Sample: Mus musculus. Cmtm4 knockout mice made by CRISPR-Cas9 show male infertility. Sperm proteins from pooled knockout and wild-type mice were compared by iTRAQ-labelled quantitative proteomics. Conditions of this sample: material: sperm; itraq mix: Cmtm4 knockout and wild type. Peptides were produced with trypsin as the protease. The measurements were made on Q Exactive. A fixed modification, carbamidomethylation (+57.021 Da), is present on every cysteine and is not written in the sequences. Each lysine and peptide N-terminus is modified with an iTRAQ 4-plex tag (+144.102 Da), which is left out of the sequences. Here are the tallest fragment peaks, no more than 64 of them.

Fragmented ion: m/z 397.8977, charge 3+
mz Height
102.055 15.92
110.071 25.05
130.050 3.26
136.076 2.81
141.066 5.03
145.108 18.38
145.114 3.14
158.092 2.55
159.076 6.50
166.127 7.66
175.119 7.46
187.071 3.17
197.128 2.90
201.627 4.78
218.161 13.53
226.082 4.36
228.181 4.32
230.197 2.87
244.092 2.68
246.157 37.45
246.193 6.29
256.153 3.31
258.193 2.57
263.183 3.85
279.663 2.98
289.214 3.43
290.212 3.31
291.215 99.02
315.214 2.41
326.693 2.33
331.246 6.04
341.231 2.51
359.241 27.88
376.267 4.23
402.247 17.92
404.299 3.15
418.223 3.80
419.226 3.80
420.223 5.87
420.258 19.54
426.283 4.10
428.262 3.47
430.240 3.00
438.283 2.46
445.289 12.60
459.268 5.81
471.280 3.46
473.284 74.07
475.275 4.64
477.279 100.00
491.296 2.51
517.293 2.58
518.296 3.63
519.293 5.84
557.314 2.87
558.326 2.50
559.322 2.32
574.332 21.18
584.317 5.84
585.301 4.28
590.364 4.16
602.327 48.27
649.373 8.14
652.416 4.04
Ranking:
* TINELGEK 99%
Molecular formula: C46[13C]6H90N12[15N]2O17 | Calculated monoisotopic mass: 1190.6750 Da | Intensity explained: 76% | Bond coverage: 7 of 7 | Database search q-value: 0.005 | Source protein: Dihydrolipoyllysine-residue succinyltransferase component of 2-oxoglutarate dehydrogenase complex, mitochondrial (Dlst, Q9D2G2) | Organism: Mus musculus | Measured neutral mass: 1190.671 Da
Labelled peaks: 102.055 immonium E, 145.108 tag ion, 159.076 int GE-CO, 187.071 int GE, 201.627 y2-H2O^2, 218.161 a1, 226.082 int NE-H2O, 244.092 int NE, 246.157 b1, 291.215 y1, 331.246 a2, 341.231 b2-H2O, 359.241 b2, 402.247 y2-H2O, 420.258 y2, 445.289 a3, 459.268 y3-H2O, 473.284 b3, 477.279 y3, 574.332 a4, 584.317 b4-H2O, 585.301 b4-NH3, 590.364 y4, 602.327 b4